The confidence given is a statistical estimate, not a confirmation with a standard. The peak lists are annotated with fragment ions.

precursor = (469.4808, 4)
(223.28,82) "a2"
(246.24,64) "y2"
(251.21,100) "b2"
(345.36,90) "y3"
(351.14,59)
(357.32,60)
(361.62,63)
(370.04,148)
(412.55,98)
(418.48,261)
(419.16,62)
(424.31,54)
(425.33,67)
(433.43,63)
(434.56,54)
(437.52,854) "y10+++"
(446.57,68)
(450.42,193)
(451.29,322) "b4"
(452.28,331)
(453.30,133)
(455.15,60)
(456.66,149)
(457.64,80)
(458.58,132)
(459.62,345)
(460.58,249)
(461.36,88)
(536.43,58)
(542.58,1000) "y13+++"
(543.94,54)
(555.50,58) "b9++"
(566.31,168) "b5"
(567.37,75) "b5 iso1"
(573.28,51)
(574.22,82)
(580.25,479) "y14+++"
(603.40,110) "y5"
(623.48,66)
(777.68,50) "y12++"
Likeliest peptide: HIAEDSD[Carbamidomethyl]RKYEEVAR [35%] / HIAED[Carbamidomethyl]SDRKYEEVAR [15%] / HIAEDSDRK[Carbamidomethyl]YEEVAR [5%] / HIAEDSDRKYE[Carbamidomethyl]EVAR [5%] / other [40%]
The doubt is over which residue is modified.
Measured neutral mass: 1873.894 Da

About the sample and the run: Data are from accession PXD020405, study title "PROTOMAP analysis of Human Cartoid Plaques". The analysed material came from Homo sapiens. Conditions of this sample: material: carotid atherosclerotic plaque tissue; clinical group: carotid atherosclerosis; method: SDS-PAGE in-gel tryptic digest, label-free LC-MS/MS; fraction: gel band 14. The peptides come from proteins digested with trypsin. The data were collected using CID fragmentation. Fragment m/z values are accurate only to about 0.5.